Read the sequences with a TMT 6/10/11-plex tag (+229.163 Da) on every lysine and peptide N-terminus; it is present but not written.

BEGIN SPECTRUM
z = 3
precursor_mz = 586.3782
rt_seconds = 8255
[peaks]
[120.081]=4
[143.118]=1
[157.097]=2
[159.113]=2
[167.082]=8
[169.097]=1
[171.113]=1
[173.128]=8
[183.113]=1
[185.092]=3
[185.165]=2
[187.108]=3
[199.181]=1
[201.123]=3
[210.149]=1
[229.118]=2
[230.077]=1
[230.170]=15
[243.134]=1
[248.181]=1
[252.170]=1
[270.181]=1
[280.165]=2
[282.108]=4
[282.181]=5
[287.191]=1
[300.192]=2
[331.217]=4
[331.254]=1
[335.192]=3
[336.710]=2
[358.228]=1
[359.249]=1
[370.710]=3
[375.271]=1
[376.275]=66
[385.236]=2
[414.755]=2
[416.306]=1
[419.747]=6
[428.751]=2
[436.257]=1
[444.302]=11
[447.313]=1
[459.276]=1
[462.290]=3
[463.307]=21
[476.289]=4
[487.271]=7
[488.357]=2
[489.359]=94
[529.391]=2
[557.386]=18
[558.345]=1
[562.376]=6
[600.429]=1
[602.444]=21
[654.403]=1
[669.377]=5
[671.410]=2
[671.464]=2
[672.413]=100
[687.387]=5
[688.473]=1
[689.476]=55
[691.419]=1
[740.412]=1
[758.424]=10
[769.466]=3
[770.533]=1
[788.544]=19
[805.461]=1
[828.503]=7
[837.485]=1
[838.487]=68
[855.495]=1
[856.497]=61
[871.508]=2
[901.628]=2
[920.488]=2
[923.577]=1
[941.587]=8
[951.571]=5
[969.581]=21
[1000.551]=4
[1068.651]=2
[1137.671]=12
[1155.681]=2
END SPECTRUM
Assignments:
- 376.28: y1 +K
- 489.36: y2 +L
- 602.44: y3 +I
- 689.48: y4 +S
- 788.54: y5 +V
- 901.63: y6 +I
- 331.22: b1 +T
- 444.30: b2 +L
- 557.39: b3 +L
- 672.41: b4 +D
- 769.47: b5 +P
- 856.50: b6 +S
- 969.58: b7 +I
- 1068.65: b8 +V
- 1155.68: b9 +S
- 359.25: y1-17
- 671.46: y4-18
- 770.53: y5-18
- 654.40: b4-18
- 838.49: b6-18
- 951.57: b7-18
- 1137.67: b9-18
- 416.31: a2
- 529.39: a3
- 828.50: a6
- 941.59: a7
- 157.10: PS-28 internal
- 159.11: VS-28 internal
- 167.08: PS-18 internal
- 169.10: VS-18 internal
- 173.13: SI-28 internal
- 183.11: SI-18 internal
- 185.09: PS internal
- 187.11: VS internal
- 201.12: SI internal
- 229.12: LD internal
- 282.18: SIV-18 internal
- 300.19: SIV internal
- 230.17: cleaved tag
Best hit: TLLDPSIVSILK (99%)
Modifications: only the fixed ones | Precursor mass error: +0.7 ppm | Share of listed intensity explained: 83% | Cleavages seen: 11 of 11 | Taxon: Drosophila melanogaster | Precursor neutral mass: 1756.113 Da | Stretches of unproven order: none

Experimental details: The material is from Drosophila melanogaster. The sample: run type: fraction series; strain: w1118; material: thorax (skeletal muscle), male; mixed conditions: age 1 week and 8 weeks; fraction: 14. The protease here was trypsin. Instrument: Orbitrap Fusion; fragmentation: HCD.